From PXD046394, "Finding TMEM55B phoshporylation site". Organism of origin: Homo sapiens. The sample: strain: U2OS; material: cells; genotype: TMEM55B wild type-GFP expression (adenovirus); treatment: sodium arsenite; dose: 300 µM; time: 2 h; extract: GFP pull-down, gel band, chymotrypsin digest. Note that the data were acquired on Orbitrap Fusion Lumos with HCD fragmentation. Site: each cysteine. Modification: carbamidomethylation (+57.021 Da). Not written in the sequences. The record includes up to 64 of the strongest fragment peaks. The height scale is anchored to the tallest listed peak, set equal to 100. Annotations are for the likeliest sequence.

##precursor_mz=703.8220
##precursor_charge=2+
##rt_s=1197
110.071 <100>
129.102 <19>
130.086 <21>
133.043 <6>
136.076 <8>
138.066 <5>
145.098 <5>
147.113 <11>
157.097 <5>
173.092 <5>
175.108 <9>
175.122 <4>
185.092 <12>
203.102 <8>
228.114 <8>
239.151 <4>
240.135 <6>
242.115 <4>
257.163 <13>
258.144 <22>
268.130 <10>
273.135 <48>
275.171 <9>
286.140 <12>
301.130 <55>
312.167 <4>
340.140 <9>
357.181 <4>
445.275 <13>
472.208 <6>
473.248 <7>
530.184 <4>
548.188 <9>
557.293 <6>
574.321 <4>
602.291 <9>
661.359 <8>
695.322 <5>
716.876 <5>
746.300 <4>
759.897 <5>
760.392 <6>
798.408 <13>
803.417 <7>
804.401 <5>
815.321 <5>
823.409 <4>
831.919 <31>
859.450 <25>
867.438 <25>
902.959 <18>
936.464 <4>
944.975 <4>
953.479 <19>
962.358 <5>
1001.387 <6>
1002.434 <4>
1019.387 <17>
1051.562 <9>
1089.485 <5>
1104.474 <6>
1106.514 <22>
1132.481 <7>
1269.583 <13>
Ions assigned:
y1 +K 147.113
y2 +Q 275.171
y4 +GI 445.275
y5 +E 574.321
y6 +S 661.359
y8 +PT 859.450
y10 +SC 1106.514
y11 +Y 1269.583
b2 +HY 301.130
b4 +SC 548.188
b6 +PT 746.300
b8 +SE 962.358
b9 +G 1019.387
b10 +I 1132.481
y1-H2O 129.102
y1-NH3 130.086
y2-NH3 258.144
y5-NH3 557.293
y10-NH3 1089.485
b4-H2O 530.184
b7-H2O 815.321
b9-H2O 1001.387
a2 273.135
a10 1104.474
precursor-NH3(2+) 695.322
int PTS-H2O 268.130
int PTS 286.140
imm. H 110.071
imm. C(cam) 133.043
imm. Y 136.076
Sequence: HYSCPTSEGIQK
Confidence in the match: confident
Calculated monoisotopic mass: 1405.6296 Da | Error: -0.1 ppm | Intensity explained: 63% | Bond coverage: 9 of 11 | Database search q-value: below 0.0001 | Species: Homo sapiens | Measured neutral mass: 1405.629 Da | Order not shown by the fragments: S3-C4, P5-T6